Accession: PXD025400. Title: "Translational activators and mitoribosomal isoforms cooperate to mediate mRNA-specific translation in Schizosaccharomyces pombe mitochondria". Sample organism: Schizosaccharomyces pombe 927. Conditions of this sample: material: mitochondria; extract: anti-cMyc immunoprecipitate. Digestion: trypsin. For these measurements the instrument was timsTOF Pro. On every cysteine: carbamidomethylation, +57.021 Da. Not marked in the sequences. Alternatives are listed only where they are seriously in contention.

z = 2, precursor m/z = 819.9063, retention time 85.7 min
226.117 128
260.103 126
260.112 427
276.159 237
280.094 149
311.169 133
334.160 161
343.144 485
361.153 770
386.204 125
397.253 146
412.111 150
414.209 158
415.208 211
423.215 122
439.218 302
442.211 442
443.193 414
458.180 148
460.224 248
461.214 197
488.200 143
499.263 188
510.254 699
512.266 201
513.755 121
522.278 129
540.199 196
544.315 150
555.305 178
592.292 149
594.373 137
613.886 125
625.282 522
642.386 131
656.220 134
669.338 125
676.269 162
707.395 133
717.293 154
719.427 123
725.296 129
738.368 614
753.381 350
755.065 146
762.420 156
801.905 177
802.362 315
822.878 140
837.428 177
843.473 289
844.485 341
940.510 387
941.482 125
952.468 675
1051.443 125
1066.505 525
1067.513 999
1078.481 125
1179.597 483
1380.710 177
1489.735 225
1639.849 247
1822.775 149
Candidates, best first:
- MQTVLNDVIDAYEK, 0.99
Elemental formula: C71H115N17O25S; Theoretical neutral mass: 1637.7971 Da; Error: +0.6 ppm; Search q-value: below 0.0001; Protein: Putative lipase atg15 (atg15, O13934); Location: 388-401; Observed mass: 1637.798 Da; Order not shown by the fragments: M1-Q2, E13-K14
Fragment annotation: b2 (260.103); y2 (276.159); b3-H2O (343.144); b3 (361.153); y3 (439.218); b4-H2O (442.211); b4-NH3 (443.193); b4 (460.224); y4 (510.254); b5-H2O (555.305); y5 (625.282); b6-H2O (669.338); y6 (738.368); b7 (802.362); y7 (837.428); y8 (952.468); y9 (1066.505); y10 (1179.597); y13-H2O (1489.735)